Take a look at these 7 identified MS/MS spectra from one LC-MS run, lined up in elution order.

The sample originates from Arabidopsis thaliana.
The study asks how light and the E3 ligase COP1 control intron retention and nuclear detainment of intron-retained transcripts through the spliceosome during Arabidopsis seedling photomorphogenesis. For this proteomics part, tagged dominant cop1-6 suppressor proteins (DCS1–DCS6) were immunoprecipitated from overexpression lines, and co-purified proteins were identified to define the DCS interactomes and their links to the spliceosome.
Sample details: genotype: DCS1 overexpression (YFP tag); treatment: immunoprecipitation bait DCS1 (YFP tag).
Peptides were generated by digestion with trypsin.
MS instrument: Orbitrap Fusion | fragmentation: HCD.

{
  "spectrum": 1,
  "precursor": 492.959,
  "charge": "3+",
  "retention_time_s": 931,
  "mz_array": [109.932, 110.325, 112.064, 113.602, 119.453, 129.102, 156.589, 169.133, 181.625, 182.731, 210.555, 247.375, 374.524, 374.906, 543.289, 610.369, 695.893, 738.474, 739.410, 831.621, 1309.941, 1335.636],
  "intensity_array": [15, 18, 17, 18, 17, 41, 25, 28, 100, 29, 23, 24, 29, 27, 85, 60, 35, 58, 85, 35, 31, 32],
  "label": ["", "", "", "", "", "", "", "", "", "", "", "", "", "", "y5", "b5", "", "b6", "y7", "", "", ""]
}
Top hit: RKPVEKPVAAPER
Conf.: 0.90
Other candidates: none found
Mods: none
Bond coverage: 3 of 12
Order not shown by the fragments: R1-E5, P7-V8, A9-R13

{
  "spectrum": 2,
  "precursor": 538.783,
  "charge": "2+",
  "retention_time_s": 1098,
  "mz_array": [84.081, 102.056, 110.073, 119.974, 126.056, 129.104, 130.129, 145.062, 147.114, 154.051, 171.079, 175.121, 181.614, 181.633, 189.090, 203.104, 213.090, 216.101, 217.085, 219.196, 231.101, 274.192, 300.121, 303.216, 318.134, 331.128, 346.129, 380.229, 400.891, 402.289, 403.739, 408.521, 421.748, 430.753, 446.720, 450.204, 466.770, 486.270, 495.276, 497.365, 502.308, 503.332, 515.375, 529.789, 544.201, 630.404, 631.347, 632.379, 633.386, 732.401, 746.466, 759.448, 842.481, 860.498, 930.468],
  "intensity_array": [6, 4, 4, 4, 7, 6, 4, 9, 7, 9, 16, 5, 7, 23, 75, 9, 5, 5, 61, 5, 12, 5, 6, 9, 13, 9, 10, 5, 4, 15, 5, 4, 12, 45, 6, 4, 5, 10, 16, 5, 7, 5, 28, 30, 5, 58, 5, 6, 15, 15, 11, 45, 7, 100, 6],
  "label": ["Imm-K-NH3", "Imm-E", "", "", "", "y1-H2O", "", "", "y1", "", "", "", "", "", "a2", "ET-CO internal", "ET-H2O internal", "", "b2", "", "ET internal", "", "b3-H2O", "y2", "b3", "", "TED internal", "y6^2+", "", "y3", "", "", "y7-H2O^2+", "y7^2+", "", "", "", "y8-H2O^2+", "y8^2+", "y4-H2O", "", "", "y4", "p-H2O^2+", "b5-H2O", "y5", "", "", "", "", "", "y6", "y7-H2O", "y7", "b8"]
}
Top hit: SETEDIVRK
Conf.: 0.99
Other candidates: none found
Mods: none
Bond coverage: 8 of 8
Order not shown by the fragments: none

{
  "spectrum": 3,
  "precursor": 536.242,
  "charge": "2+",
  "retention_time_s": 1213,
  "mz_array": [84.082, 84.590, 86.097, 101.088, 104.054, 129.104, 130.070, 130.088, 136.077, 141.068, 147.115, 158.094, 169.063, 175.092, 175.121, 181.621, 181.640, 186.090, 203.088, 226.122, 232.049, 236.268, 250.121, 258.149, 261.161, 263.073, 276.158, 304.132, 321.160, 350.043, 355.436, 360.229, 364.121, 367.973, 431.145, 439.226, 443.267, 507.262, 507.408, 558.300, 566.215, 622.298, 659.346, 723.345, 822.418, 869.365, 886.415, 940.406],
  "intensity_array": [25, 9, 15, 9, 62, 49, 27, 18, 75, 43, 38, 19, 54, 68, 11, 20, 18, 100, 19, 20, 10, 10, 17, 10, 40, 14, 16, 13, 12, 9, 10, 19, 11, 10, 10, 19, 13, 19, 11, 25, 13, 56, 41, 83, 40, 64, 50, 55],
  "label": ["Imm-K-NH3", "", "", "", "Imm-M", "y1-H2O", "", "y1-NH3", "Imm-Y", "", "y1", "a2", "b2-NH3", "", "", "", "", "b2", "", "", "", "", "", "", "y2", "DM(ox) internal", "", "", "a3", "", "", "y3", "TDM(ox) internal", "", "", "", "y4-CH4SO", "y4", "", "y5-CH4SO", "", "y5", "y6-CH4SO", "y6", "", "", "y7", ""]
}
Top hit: ANYTDM(ox)VNK
Conf.: 0.99
Other candidates: none found
Mods: oxidation on M6
Bond coverage: 7 of 8
Order not shown by the fragments: A1-N2

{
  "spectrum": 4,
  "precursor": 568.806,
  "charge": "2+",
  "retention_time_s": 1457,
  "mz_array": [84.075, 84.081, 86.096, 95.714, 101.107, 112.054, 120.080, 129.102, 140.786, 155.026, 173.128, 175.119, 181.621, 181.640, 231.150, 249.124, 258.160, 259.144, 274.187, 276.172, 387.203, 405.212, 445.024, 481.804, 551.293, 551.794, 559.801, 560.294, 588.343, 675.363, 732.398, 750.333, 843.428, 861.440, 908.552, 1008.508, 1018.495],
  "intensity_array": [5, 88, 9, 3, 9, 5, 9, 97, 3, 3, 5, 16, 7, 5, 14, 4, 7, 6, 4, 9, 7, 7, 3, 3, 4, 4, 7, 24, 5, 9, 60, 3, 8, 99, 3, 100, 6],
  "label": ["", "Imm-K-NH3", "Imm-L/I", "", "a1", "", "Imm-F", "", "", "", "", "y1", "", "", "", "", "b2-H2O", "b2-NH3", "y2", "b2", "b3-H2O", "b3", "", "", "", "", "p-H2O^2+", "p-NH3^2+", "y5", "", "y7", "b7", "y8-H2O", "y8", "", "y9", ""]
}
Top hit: KFEGSSNLVR
Conf.: 0.99
Other candidates: none found
Mods: none
Bond coverage: 7 of 9
Source protein: Protein EXORDIUM-like 3 (EXL3, Q9FHM9)
Position in protein: 45-54
Taxon: Arabidopsis thaliana
Order not shown by the fragments: G4-S5, S6-N7

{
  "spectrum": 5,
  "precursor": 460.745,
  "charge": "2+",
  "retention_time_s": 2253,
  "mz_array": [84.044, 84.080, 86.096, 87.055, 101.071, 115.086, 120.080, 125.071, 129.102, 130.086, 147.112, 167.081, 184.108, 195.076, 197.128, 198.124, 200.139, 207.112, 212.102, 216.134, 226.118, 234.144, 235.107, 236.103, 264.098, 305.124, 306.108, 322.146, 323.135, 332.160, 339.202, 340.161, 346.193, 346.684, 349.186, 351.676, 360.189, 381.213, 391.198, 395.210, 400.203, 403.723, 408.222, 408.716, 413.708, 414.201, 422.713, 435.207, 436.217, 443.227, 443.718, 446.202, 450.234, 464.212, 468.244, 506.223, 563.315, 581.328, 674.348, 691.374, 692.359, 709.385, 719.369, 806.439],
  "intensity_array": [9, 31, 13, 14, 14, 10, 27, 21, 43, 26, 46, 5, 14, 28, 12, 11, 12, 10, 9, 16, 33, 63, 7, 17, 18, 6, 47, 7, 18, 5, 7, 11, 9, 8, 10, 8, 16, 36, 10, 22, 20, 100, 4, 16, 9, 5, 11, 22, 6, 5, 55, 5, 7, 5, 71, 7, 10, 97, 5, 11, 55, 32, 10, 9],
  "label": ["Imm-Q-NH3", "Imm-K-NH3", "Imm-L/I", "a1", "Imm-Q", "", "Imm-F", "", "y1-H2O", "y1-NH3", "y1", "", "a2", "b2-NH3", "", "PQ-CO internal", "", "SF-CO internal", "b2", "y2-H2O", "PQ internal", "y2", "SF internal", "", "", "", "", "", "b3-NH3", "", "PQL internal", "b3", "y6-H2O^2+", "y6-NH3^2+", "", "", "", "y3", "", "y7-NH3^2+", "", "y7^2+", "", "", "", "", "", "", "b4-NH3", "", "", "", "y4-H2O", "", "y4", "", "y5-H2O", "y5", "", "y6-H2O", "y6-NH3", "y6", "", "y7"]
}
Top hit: NPQLSFSK
Conf.: 0.99
Other candidates: none found
Mods: none
Bond coverage: 7 of 7
Order not shown by the fragments: none

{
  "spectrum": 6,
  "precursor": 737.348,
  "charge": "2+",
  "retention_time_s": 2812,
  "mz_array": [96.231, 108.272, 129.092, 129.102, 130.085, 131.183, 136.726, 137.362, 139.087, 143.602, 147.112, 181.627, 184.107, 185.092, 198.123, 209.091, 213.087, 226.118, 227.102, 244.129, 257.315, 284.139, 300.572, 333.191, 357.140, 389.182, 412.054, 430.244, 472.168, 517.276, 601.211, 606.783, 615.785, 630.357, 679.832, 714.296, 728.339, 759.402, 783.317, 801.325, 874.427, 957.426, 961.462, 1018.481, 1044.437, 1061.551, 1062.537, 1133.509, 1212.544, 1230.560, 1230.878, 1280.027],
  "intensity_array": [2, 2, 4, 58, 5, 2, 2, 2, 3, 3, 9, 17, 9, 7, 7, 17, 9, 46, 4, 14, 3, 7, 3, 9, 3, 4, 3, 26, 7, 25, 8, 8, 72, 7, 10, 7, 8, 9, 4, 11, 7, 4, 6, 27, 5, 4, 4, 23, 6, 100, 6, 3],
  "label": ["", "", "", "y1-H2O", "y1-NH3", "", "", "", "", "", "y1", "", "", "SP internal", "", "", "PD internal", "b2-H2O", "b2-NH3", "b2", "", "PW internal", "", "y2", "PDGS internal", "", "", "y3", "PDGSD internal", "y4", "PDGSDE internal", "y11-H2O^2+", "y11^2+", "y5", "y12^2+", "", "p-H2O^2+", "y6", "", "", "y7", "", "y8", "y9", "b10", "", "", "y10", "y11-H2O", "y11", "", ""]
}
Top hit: DKPDGSDEISPWK
Conf.: 0.99
Other candidates: none found
Mods: none
Bond coverage: 12 of 12
Order not shown by the fragments: none

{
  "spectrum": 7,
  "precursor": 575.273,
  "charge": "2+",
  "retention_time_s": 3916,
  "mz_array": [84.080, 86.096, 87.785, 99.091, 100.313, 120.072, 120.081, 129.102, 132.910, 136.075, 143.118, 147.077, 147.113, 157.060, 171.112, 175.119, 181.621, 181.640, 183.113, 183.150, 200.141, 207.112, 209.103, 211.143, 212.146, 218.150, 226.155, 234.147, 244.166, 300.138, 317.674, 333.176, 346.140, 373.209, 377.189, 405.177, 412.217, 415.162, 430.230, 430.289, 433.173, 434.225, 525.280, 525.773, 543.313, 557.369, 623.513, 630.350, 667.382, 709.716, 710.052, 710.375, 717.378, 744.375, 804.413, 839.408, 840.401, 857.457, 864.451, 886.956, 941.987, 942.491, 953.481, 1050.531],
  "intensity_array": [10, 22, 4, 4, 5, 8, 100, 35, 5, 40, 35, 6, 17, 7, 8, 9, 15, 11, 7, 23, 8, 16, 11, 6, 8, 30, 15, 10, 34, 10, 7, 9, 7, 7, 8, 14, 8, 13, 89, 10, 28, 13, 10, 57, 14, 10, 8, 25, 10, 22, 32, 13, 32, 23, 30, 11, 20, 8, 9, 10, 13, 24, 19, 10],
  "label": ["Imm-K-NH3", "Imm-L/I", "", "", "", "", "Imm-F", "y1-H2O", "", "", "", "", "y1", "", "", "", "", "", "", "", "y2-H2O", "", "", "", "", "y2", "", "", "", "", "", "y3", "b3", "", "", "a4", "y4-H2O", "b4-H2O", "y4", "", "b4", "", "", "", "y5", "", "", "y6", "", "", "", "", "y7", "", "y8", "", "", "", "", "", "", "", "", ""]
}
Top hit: (pyro)-QSFSSSLPDAK
Conf.: 0.99
Other candidates: none found
Mods: cyclisation to pyroglutamate on the N-terminus
Bond coverage: 8 of 10
Order not shown by the fragments: Q1-F3